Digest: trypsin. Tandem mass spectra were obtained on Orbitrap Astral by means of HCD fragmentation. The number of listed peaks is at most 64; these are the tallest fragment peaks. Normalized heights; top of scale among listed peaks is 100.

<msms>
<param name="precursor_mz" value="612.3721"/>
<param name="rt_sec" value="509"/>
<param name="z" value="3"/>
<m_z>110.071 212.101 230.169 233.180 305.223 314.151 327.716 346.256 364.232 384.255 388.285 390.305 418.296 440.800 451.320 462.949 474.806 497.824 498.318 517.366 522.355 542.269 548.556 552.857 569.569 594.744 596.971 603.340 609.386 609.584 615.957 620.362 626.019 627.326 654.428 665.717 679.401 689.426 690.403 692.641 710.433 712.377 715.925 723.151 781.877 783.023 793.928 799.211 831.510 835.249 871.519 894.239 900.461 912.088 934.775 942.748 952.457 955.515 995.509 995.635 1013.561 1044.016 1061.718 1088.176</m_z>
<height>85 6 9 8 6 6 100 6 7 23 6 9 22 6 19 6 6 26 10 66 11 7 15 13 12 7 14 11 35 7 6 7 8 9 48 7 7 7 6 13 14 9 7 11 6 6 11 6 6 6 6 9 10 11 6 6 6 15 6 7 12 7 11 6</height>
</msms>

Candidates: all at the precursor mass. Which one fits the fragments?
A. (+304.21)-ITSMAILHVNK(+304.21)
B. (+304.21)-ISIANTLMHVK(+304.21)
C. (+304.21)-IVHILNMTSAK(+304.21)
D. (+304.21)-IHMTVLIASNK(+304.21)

Chosen: C ((+304.21)-IVHILNMTSAK(+304.21)). The b and y ion matches total 2 for A, 2 for B, 12 for C and 2 for D.

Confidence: 99%
Fragment ions: 451.32 y1, 522.36 y2, 609.39 y3, 710.43 y4, 955.52 y6, 418.30 b1, 517.37 b2, 654.43 b3, 327.72 b3^2, 384.26 b4^2, 440.80 b5^2, 497.82 b6^2, 390.31 a1, 364.23 internal HIL, 110.07 imm H